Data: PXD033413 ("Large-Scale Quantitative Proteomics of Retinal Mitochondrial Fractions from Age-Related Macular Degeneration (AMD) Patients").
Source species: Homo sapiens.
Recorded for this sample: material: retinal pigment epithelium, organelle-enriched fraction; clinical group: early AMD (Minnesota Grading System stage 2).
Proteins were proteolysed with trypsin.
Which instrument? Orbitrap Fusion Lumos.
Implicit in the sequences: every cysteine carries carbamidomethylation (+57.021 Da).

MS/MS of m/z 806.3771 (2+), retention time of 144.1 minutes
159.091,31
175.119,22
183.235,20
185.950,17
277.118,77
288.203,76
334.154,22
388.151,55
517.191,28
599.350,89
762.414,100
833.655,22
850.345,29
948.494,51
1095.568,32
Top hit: (pyro)-QEFEFWYPVDLR, 99%
Modified residues: cyclisation to pyroglutamate on the N-terminus
Explained intensity: 91%
Bonds covered: 7 of 11
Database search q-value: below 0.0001
Protein: Leucine--tRNA ligase, cytoplasmic (LARS1, Q9P2J5)
Location: 660-671
Protein's organism: Homo sapiens
Precursor neutral mass: 1610.740 Da
Residues the ladder does not order: Q1-F3, P8-D10
Peak identities:
ion	m/z
immonium W	159.091
y1	175.119
internal EF	277.118
y2	288.203
internal FW	334.154
b3	388.151
b4	517.191
y5	599.350
y6	762.414
b6	850.345
y7	948.494
y8	1095.568